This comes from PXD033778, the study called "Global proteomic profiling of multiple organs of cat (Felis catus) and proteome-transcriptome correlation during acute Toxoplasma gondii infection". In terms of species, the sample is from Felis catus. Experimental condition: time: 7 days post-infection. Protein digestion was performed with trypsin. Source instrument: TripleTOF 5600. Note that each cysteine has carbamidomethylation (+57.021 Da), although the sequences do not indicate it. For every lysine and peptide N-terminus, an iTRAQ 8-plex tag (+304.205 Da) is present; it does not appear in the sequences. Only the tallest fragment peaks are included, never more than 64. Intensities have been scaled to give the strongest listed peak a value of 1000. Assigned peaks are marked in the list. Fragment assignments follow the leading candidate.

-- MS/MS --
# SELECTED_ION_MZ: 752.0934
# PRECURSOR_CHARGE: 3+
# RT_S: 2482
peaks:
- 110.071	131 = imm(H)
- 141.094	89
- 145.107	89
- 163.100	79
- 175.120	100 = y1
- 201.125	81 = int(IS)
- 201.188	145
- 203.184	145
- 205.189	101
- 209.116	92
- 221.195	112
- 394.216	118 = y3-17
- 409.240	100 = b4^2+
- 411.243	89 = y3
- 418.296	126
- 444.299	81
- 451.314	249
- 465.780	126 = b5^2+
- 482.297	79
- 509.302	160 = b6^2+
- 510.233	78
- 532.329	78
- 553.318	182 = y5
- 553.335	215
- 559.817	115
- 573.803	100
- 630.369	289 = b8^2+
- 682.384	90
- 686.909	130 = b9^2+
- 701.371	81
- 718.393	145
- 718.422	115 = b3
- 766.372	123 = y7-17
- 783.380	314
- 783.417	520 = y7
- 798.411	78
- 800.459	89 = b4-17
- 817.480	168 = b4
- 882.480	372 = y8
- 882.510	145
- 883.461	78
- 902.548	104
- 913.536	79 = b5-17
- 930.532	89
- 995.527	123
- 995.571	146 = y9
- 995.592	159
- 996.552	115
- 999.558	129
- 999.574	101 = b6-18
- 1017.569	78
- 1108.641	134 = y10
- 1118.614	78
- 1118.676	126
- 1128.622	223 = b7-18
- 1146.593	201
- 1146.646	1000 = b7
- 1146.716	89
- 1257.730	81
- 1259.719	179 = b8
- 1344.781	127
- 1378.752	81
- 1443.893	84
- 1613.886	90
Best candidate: RQEVISELLVTEAAHVR (0.99)
Mods: only the fixed ones | Formula: C91[13C]7H168N29[15N]O30 | Calculated mass: 2253.2748 Da | Bonds covered: 11 of 16 | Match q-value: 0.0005 | Source protein: Rho guanine nucleotide exchange factor 1 (ARHGEF1, A0ABI7ZHQ3) | Measured neutral mass: 2253.258 Da | Order not shown by the fragments: R1-E3, T11-E12, H15-V16